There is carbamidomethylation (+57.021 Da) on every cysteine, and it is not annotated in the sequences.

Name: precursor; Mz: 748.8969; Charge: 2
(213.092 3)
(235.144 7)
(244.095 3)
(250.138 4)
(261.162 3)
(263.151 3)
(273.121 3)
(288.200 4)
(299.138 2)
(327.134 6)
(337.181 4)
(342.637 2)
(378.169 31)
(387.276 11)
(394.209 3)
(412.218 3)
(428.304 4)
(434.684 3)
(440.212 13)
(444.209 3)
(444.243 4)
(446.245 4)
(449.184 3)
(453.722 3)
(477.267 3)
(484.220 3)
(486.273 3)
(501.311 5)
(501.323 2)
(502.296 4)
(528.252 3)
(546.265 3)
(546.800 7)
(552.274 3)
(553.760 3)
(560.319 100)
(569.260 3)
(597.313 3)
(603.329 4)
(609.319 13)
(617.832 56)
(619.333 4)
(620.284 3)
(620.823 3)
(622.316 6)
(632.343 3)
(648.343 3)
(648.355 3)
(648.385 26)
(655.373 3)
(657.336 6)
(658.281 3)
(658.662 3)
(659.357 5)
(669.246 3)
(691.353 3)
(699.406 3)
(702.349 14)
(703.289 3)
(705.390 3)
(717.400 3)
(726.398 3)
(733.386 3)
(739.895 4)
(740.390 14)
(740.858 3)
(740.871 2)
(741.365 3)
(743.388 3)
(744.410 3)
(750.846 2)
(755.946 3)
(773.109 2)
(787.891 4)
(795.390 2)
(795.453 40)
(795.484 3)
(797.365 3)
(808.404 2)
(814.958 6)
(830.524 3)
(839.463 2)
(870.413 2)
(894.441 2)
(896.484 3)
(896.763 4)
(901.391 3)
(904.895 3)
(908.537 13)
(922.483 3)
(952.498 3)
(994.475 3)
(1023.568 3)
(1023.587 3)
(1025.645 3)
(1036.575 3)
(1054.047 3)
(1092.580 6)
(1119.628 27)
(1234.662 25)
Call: YVDPNLFFNVLR (prob. 0.99)
PTMs: none; Calculated mass: 1495.7823 Da; Matched intensity: 61%; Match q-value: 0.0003; Protein: Indoleamine 2,3-dioxygenase 1 (IDO1, F1N7C5); Organism: Bos taurus
Explained peaks: 235.144 a2, 261.162 internal LF, 288.200 y2, 378.169 b3, 387.276 y3, 440.212 internal DPNL, 501.311 y4, 560.319 y9^2, 609.319 y10-NH3^2, 617.832 y10^2, 648.385 y5, 702.349 b6, 739.895 prec-H2O^2, 740.390 prec-NH3^2, 795.453 y6, 908.537 y7, 1119.628 y9, 1234.662 y10

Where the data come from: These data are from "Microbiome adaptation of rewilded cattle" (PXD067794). The sample originates from Bos taurus. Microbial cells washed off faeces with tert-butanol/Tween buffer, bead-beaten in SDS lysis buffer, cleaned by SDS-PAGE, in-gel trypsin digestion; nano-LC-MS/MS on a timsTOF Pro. Sample details: material: feces; setting: rewilded free-ranging herd, forest and coastal foraging; extract: microbial cell protein, in-gel tryptic digest. The protein sample was treated with trypsin for digestion. Analysis was carried out on timsTOF Pro.